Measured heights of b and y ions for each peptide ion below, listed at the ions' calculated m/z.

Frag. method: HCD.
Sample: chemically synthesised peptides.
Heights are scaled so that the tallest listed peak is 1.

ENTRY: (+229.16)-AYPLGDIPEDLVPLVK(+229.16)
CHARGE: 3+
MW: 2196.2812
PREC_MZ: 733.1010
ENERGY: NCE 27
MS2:
343.244[0.300] "y(4)++"
376.276[0.080] "y(1)"
392.778[0.020] "y(5)++"
464.271[0.020] "b(2)"
475.344[0.090] "y(2)"
588.428[0.030] "y(3)"
619.882[0.030] "y(9)++"
674.407[0.020] "b(4)"
685.481[1.000] "y(4)"
733.937[0.080] "y(11)++"
784.549[0.050] "y(5)"
846.456[0.120] "b(6)"
959.540[0.670] "b(7)"
1238.756[0.020] "y(9)"
1300.662[0.090] "b(10)"
1413.746[0.040] "b(11)"
1512.815[0.090] "b(12)"

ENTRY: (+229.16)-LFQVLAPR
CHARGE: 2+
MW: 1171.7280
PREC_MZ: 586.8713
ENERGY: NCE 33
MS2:
175.119[0.240] "y(1)"
272.172[0.170] "y(2)"
343.209[0.120] "y(3)"
343.254[0.390] "b(1)"
456.293[0.080] "y(4)"
490.323[0.180] "b(2)"
555.361[0.060] "y(5)"
618.381[0.390] "b(3)"
683.420[0.170] "y(6)"
717.450[0.680] "b(4)"
830.488[1.000] "y(7)"
901.571[0.660] "b(6)"

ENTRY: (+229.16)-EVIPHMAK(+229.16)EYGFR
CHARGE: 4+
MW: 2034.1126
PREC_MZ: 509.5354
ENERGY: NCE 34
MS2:
175.119[0.080] "y(1)"
359.213[0.140] "b(1)"
379.209[0.030] "y(3)"
403.242[0.260] "b(5)++"
455.609[0.030] "b(8)+++"
456.575[0.140] "y(9)+++"
458.281[0.570] "b(2)"
468.762[0.040] "b(6)++"
488.925[0.190] "y(10)+++"
498.623[0.040] "b(9)+++"
504.281[0.030] "b(7)++"
514.790[0.120] "y(6)++"
542.272[0.080] "y(4)"
550.309[0.570] "y(7)++"
552.978[0.010] "b(10)+++"
571.365[0.900] "b(3)"
571.985[0.040] "b(11)+++"
615.829[1.000] "y(8)++"
621.008[0.020] "b(12)+++"
668.418[0.050] "b(4)"
671.315[0.030] "y(5)"
684.358[0.290] "y(9)++"
732.885[0.230] "y(10)++"
805.477[0.010] "b(5)"

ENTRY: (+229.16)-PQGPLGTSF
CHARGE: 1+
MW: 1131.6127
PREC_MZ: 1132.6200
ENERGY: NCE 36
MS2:
253.118[0.040] "y(2)"
327.223[0.090] "b(1)"
455.282[1.000] "b(2)"
512.303[0.750] "b(3)"
609.356[0.120] "b(4)"
621.324[0.060] "y(6)"
722.440[0.410] "b(5)"
779.461[0.370] "b(6)"
880.509[0.160] "b(7)"
967.541[0.060] "b(8)"

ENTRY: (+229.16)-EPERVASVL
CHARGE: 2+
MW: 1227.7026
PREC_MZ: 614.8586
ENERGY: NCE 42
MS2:
132.102[0.100] "y(1)"
231.170[0.160] "y(2)"
359.213[1.000] "b(1)"
371.208[0.440] "b(4)++"
420.742[0.060] "b(5)++"
456.266[0.190] "b(2)"
499.777[0.260] "b(7)++"
549.311[0.090] "b(8)++"
585.308[0.260] "b(3)"
644.409[0.160] "y(6)"
741.409[0.020] "b(4)"
773.452[0.020] "y(7)"
840.478[0.020] "b(5)"
870.504[0.590] "y(8)"
911.515[0.030] "b(6)"
998.547[0.040] "b(7)"

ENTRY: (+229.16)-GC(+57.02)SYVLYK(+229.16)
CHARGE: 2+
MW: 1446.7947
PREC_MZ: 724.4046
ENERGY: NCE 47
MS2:
287.192[0.420] "b(1)"
376.276[0.520] "y(1)"
447.222[0.560] "b(2)"
534.254[1.000] "b(3)"
539.339[0.350] "y(2)"
652.423[0.150] "y(3)"
697.318[0.930] "b(4)"
751.492[0.040] "y(4)"
796.386[0.360] "b(5)"
909.470[0.080] "b(6)"
914.555[0.010] "y(5)"

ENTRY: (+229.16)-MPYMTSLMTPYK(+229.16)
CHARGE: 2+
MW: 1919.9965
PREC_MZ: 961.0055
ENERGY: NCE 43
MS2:
361.211[0.990] "b(1)"
376.276[0.690] "y(1)"
458.263[0.170] "b(2)"
539.339[0.170] "y(2)"
621.327[0.270] "b(3)"
636.392[1.000] "y(3)"
737.440[0.240] "y(4)"
752.367[0.190] "b(4)"
853.415[0.110] "b(5)"
868.480[0.110] "y(5)"
940.447[0.190] "b(6)"
981.564[0.030] "y(6)"
1053.531[0.110] "b(7)"
1068.596[0.030] "y(7)"
1169.644[0.020] "y(8)"
1184.572[0.060] "b(8)"
1285.619[0.020] "b(9)"
1300.684[0.010] "y(9)"

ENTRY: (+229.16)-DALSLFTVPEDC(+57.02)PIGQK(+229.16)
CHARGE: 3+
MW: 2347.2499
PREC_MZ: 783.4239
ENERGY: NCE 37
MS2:
345.197[0.060] "b(1)"
376.276[0.770] "y(1)"
386.250[0.140] "y(5)++"
416.234[0.120] "b(2)"
466.265[0.050] "y(6)++"
504.334[0.160] "y(2)"
529.318[0.270] "b(3)"
561.356[1.000] "y(3)"
616.350[0.730] "b(4)"
636.826[0.170] "y(9)++"
674.440[0.210] "y(4)"
729.434[0.850] "b(5)"
771.493[0.770] "y(5)"
876.503[0.380] "b(6)"
931.523[0.290] "y(6)"
977.551[0.420] "b(7)"
1046.550[0.130] "y(7)"
1076.619[0.130] "b(8)"
1175.593[0.070] "y(8)"
1272.646[0.510] "y(9)"

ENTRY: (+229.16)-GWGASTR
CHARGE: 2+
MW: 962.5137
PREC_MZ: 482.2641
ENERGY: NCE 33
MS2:
175.119[1.000] "y(1)"
276.167[0.060] "y(2)"
287.192[0.150] "b(1)"
363.199[0.060] "y(3)"
491.257[0.170] "y(5)"
530.292[0.180] "b(3)"
601.330[0.500] "b(4)"
677.337[0.110] "y(6)"
688.362[0.430] "b(5)"
789.409[0.320] "b(6)"

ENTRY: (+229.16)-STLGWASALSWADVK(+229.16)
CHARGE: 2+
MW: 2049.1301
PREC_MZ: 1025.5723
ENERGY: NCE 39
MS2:
317.202[0.240] "b(1)"
376.276[0.660] "y(1)"
418.250[0.380] "b(2)"
475.344[1.000] "y(2)"
531.334[0.270] "b(3)"
588.355[0.460] "b(4)"
590.371[0.210] "y(3)"
661.408[0.240] "y(4)"
774.435[0.370] "b(5)"
845.472[0.310] "b(6)"
847.488[0.170] "y(5)"
932.504[0.200] "b(7)"
934.520[0.230] "y(6)"
1003.541[0.200] "b(8)"
1047.604[0.090] "y(7)"
1116.625[0.140] "b(9)"
1118.641[0.060] "y(8)"
1203.657[0.100] "b(10)"
1205.673[0.130] "y(9)"
1276.710[0.090] "y(10)"
1389.736[0.010] "b(11)"
1462.789[0.030] "y(11)"
1519.811[0.050] "y(12)"
1575.800[0.050] "b(13)"

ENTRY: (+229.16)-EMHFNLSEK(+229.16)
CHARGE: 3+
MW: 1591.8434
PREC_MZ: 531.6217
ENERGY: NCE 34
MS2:
314.160[0.510] "b(3)++"
359.213[0.160] "b(1)"
376.276[0.240] "y(1)"
387.694[0.250] "b(4)++"
444.715[1.000] "b(5)++"
490.253[0.320] "b(2)"
501.257[0.140] "b(6)++"
505.318[0.270] "y(2)"
544.773[0.040] "b(7)++"
552.306[0.010] "y(7)++"
592.350[0.730] "y(3)"
609.295[0.010] "b(8)++"
627.312[0.490] "b(3)"
705.434[0.240] "y(4)"
774.381[0.050] "b(4)"
819.477[0.200] "y(5)"
888.424[0.030] "b(5)"
966.546[0.030] "y(6)"

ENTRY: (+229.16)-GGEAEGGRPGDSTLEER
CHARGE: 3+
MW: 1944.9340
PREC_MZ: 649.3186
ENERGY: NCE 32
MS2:
175.119[0.380] "y(1)"
287.192[0.020] "b(1)"
304.162[0.480] "y(2)"
344.213[0.010] "b(2)"
433.204[0.020] "y(3)"
472.243[0.540] "b(8)++"
473.256[0.150] "b(3)"
502.238[0.230] "y(9)++"
544.293[0.080] "b(4)"
546.288[0.020] "y(4)"
549.281[0.020] "b(10)++"
606.794[1.000] "b(11)++"
608.799[0.010] "y(11)++"
637.310[0.530] "y(12)++"
647.336[0.030] "y(5)"
673.335[0.330] "b(5)"
700.834[0.120] "b(13)++"
730.357[0.040] "b(6)"
734.368[0.470] "y(6)"
737.350[0.180] "y(14)++"
757.376[0.220] "b(14)++"
787.378[0.050] "b(7)"
821.897[0.870] "b(15)++"
830.382[0.040] "y(16)++"
849.395[0.040] "y(7)"
886.418[0.590] "b(16)++"
906.416[0.060] "y(8)"
943.479[0.020] "b(8)"
1003.469[0.430] "y(9)"

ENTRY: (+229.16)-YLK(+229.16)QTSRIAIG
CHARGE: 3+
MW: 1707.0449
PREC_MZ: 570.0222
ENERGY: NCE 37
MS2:
189.123[0.200] "y(2)"
393.234[0.600] "b(1)"
432.291[0.600] "b(3)++"
496.321[0.600] "b(4)++"
506.318[0.200] "b(2)"
546.845[0.600] "b(5)++"
590.361[0.600] "b(6)++"
601.875[0.400] "y(9)++"
616.378[0.400] "y(6)"
658.417[1.000] "y(10)++"
668.411[0.200] "b(7)++"
717.425[0.400] "y(7)"
760.472[0.200] "b(9)++"
845.484[0.400] "y(8)"